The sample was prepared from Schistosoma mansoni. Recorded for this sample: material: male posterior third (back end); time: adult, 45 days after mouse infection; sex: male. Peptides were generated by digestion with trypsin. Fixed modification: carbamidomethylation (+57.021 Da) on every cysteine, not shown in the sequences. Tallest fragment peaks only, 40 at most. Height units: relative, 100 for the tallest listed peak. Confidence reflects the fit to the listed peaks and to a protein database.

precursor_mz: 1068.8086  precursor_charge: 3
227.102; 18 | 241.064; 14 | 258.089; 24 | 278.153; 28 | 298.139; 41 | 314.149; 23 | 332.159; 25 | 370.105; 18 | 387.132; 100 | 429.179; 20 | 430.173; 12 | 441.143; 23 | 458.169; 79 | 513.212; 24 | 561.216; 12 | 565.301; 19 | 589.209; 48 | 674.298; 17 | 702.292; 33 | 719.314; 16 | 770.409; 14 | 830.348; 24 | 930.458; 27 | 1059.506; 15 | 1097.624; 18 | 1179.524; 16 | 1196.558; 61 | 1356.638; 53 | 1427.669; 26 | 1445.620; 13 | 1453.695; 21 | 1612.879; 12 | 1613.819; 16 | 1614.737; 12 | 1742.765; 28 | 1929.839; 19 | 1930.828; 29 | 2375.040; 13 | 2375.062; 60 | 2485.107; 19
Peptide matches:
* CPEAMLQPSFLGMECSGIHETTYSSIMK (99%)
Formula: C136H214N34O45S5 | Precursor mass error: -2.1 ppm | Intensity explained: 74% | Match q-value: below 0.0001 | Protein's organism: Schistosoma mansoni | Observed mass: 3203.404 Da | Residues the ladder does not order: C1-P2, P8-L11, G12-M13, E14-C15, S16-I18, T21-Y23, S24-I26, M27-K28
Annotation: int(PE) 227.102, b2 258.089, y2 278.153, int(PEA) 298.139, int(PSF-H2O) 314.149, int(PSF) 332.159, b3 387.132, int(PEAM) 429.179, a4 430.173, b4 458.169, a5 561.216, y5 565.301, b5 589.209, a6 674.298, b6 702.292, b7 830.348, y8 930.458, y9 1059.506, y10-NH3 1179.524, y10 1196.558, b13-NH3 1445.620, y13 1453.695, y15 1742.765, y17 1930.828, y21 2375.062, y22-H2O 2485.107